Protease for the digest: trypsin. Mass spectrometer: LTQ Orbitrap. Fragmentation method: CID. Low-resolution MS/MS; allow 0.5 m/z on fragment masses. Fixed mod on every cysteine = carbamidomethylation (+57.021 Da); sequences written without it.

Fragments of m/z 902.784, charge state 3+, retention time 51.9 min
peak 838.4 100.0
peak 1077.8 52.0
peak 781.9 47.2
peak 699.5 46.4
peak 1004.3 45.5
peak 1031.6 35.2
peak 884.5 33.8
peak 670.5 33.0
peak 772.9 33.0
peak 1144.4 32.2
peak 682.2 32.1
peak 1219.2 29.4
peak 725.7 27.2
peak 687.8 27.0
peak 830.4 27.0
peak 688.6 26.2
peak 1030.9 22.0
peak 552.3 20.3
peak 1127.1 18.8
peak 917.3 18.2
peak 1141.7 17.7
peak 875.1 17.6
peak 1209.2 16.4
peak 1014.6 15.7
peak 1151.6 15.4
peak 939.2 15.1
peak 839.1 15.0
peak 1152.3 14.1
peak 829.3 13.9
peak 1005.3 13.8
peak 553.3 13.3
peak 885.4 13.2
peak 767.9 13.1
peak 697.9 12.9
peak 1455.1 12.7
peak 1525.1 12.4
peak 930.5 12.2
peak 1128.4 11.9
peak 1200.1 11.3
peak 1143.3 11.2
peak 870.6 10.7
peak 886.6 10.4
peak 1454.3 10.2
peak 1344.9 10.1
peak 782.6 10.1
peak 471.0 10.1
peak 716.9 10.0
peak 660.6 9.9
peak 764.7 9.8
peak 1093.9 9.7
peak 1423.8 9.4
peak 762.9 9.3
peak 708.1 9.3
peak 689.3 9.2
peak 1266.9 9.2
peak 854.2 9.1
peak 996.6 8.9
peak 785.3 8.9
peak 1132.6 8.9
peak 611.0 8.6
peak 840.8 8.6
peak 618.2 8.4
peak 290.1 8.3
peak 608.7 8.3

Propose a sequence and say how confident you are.
LRPGEPPTVESAQSLLNSMFFDDR, very strong, 99%

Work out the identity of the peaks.
290.1 y2+
552.3 y4+
618.2 b12++
682.2 b13++
699.5 y5+
725.7 b14++
781.9 b15++
830.4 y6+
838.4 b16++
917.3 y7+
939.2 b18++
1004.3 b19++
1031.6 y8+
1077.8 y19++
1144.4 y9+
1151.6 b21++
1200.1 b22-H2O++
1209.2 b22++
1219.2 y22++
1266.9 b23++

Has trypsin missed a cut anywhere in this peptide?
Zero.

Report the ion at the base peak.
The peak at m/z 838.4 belongs to b16++, i.e. the first 16 residues (LRPGEPPTVESAQSLL), charge 2+.